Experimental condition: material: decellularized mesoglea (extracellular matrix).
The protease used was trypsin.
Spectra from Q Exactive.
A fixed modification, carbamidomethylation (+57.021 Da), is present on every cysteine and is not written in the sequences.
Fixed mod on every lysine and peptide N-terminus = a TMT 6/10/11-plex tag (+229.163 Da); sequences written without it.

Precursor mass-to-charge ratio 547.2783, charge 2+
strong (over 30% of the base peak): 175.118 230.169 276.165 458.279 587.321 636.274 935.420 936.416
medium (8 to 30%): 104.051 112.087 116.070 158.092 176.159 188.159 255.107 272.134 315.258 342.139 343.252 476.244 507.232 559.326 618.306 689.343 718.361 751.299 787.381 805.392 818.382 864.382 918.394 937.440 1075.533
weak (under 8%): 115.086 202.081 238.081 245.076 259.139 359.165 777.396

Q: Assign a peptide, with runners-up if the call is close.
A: IDEMSNR
Est. probability: 99%
Competing matches: none

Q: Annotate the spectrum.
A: intact tag at 230.169, y1 at 175.118, b3 at 587.321, y5 at 636.274, b2 at 458.279, b4 at 718.361, y1-NH3 at 158.092, imm M at 104.051, y4 at 507.232, imm R-NH3 at 112.087, y6 at 751.299, b5 at 805.392, a1 at 315.258, b1 at 343.252, y2-NH3 at 272.134, a3 at 559.326, b5-H2O at 787.381, a5 at 777.396, y3-NH3 at 359.165, SN internal at 202.081, DE internal at 245.076

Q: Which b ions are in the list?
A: b1, b2, b3, b4 and b5.